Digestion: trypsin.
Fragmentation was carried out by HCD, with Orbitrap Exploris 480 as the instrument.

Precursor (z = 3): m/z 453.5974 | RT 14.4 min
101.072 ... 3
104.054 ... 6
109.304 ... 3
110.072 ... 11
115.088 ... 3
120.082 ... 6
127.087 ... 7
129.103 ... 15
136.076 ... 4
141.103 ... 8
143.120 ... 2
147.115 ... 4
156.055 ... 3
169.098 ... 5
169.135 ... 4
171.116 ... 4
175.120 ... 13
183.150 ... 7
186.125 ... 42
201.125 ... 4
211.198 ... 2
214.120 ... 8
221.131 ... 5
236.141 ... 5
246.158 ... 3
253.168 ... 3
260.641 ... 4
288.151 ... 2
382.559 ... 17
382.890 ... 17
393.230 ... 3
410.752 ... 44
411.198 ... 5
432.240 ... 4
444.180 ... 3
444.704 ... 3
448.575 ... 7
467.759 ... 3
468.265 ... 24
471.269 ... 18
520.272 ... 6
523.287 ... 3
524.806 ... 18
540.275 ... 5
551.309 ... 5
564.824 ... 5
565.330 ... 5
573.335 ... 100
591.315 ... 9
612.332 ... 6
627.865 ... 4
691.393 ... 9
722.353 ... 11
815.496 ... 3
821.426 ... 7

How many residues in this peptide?
The peptide is 12 residues long.

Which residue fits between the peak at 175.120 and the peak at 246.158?
The difference is 71.038, which corresponds to alanine (A), residue mass 71.037.

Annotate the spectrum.
immonium H at 110.07, y1 at 175.12, a2 at 186.13, b2 at 214.12, y2 at 246.16, y10³⁺ at 382.56, y10³⁺ M+1 at 382.89, y7²⁺ at 410.75, y8²⁺ at 468.27, y9²⁺ at 524.81, y5 at 551.31, y10-NH3²⁺ at 564.82, y10-NH3²⁺ M+1 at 565.33, y10²⁺ at 573.34

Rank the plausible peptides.
  NVPLDLRPHAAR (0.99)